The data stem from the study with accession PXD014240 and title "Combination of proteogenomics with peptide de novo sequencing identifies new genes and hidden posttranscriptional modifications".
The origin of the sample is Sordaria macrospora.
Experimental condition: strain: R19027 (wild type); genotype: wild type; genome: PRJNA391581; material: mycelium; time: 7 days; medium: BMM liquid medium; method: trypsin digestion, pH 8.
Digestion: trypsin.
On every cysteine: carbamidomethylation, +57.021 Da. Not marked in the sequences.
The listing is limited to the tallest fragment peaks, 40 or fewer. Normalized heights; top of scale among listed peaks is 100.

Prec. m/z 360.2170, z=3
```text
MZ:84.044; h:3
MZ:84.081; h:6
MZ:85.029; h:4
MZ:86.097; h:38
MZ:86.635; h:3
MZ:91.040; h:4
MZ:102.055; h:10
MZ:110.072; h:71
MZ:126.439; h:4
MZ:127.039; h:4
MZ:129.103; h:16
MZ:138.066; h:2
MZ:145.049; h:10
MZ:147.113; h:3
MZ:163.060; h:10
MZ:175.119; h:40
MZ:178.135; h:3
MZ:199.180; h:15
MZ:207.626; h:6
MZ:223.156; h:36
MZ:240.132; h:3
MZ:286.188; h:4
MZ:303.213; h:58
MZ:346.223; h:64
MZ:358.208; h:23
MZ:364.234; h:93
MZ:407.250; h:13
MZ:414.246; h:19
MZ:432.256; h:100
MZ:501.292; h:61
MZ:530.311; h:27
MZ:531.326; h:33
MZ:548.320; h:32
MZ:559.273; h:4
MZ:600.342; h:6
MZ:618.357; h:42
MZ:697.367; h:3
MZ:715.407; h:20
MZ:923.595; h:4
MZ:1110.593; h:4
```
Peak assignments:
y3: 432.256
b3: 364.234
imm H: 110.072
b3-H2O: 346.223
y2: 303.213
y5: 618.357
y1: 175.119
imm L/I: 86.097
a2: 223.156
y4: 531.326
b5: 548.320
b5-H2O: 530.311
y6++: 358.208
y6: 715.407
y3-H2O: 414.246
imm E: 102.055
y5-H2O: 600.342
imm K-NH3: 84.081
y3-H2O++: 207.626
y2-NH3: 286.188
imm E-H2O: 84.044
Sequence: HILPSVEKR
Estimated probability: 99%
Molecular formula: C48H83N15O13
Calculated mass: 1077.6295 Da
Precursor error: -0.3 ppm
Matched intensity: 81%
Bonds covered: 6 of 8
Protein: Uncharacterized protein (SMACR_05004, A0A8S9A2P0)
Position in protein: 202-210
Neutral mass: 1077.629 Da